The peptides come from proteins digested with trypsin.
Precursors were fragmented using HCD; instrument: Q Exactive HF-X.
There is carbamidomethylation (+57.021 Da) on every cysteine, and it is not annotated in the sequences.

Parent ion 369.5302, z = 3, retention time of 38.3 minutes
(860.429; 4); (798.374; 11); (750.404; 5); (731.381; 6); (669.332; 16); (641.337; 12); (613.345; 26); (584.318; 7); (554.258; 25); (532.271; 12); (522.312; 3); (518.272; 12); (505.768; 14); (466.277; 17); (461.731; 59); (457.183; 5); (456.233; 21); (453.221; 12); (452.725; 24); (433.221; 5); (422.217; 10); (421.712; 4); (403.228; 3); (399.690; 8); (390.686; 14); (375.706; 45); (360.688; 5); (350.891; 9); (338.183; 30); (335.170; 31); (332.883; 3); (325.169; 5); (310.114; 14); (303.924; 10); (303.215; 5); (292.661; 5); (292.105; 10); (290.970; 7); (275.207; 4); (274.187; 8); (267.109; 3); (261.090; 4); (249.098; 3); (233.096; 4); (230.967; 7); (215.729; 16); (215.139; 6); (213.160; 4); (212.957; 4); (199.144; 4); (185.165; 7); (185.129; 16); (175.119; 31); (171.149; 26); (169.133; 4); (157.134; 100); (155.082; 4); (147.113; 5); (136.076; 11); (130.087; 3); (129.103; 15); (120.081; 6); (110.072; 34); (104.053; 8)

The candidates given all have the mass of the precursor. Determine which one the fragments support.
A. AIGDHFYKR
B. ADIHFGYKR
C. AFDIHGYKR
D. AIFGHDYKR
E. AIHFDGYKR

Answer: A
Tally of matched b and y ions: 10 for A, 4 for B, 4 for C, 6 for D and 6 for E.

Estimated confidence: 0.99
Fragment matches:
- 175.119: y1
- 303.215: y2
- 466.277: y3
- 613.345: y4
- 750.404: y5
- 375.706: y5++
- 433.221: y6++
- 461.731: y7++
- 518.272: y8++
- 185.129: b2
- 452.725: y7-H2O++
- 453.221: y7-NH3++
- 157.134: a2
- 310.114: int(GDH)
- 457.183: int(GDHF)
- 110.072: imm. H
- 120.081: imm. F
- 136.076: imm. Y